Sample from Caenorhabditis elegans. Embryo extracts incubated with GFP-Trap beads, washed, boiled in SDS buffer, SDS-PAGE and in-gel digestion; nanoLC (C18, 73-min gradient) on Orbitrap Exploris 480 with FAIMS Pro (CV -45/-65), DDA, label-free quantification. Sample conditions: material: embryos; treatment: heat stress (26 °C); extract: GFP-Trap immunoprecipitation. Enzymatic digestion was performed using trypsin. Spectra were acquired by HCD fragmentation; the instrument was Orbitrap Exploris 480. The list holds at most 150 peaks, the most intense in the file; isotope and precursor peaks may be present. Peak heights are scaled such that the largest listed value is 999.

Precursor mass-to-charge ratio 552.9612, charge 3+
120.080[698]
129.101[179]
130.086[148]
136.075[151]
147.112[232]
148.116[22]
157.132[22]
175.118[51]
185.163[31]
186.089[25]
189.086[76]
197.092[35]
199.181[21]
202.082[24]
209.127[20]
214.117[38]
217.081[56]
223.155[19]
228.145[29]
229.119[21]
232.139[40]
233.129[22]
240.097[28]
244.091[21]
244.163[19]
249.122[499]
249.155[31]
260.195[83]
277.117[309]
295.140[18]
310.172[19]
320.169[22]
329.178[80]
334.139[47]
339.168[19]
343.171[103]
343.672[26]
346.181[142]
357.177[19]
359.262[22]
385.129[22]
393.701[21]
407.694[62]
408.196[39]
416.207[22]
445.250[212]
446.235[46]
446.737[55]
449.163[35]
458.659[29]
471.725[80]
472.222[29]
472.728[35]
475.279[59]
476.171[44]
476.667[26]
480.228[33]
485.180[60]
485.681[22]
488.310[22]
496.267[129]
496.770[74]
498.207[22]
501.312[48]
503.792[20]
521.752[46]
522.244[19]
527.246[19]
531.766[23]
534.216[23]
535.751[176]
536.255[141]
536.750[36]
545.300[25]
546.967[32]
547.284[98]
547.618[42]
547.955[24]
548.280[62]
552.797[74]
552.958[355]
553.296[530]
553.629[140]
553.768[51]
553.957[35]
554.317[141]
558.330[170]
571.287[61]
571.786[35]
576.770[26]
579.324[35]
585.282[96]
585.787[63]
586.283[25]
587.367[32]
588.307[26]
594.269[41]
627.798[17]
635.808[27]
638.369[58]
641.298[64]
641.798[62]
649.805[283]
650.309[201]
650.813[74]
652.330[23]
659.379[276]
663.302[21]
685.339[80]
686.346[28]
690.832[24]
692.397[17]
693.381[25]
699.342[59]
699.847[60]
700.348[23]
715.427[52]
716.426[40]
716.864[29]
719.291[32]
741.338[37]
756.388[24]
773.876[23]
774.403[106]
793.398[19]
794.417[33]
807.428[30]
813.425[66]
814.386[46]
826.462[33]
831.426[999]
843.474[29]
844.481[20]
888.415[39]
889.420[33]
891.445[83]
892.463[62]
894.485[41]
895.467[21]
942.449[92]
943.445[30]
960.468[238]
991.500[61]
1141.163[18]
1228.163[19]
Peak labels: 129.101 y1-H2O; 130.086 y1-NH3; 136.075 immonium Y; 147.112 y1; 148.116 y1+i; 260.195 y2; 320.169 b2; 343.171 b5^2; 343.672 b5^2+i; 357.177 int(QVE); 359.262 y3; 407.694 b6^2; 408.196 b6^2+i; 471.725 b7^2; 488.310 y4; 527.246 b8-NH3^2; 535.751 b8^2; 536.255 b8^2+i; 547.284 precursor-NH3^3; 547.618 precursor-NH3^3+i; 547.955 precursor-NH3^3+2i; 548.280 b4; 552.958 precursor^3; 553.296 precursor^3+i; 553.629 precursor^3+2i; 576.770 b9-NH3^2; 585.282 b9^2; 585.787 b9^2+i; 587.367 y5; 641.298 b10-NH3^2; 641.798 b10-NH3^2+i; 649.805 b10^2; 650.309 b10^2+i; 650.813 b10^2+2i; 685.339 b5; 686.346 b5+i; 690.832 b11-NH3^2; 699.342 b11^2; 699.847 b11^2+i; 700.348 b11^2+2i; 715.427 y6; 716.426 y6+i; 814.386 b6; 826.462 y7-NH3; 843.474 y7; 844.481 y7+i; 942.449 b7; 943.445 b7+i
Rank 1: YRLDHEQQVEVLK
Match confidence: 99%
Other candidates: -
Mods: none
Chemical formula: C73H117N21O23
Mass error: -0.8 ppm
Explained intensity: 39%
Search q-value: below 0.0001
From protein: Probable methylmalonyl-CoA mutase, mitochondrial (mmcm-1, Q23381)
Position in protein: 484-496
Neutral mass: 1655.862 Da
Order not fixed by the main ion series: Y1-R2, L3-D4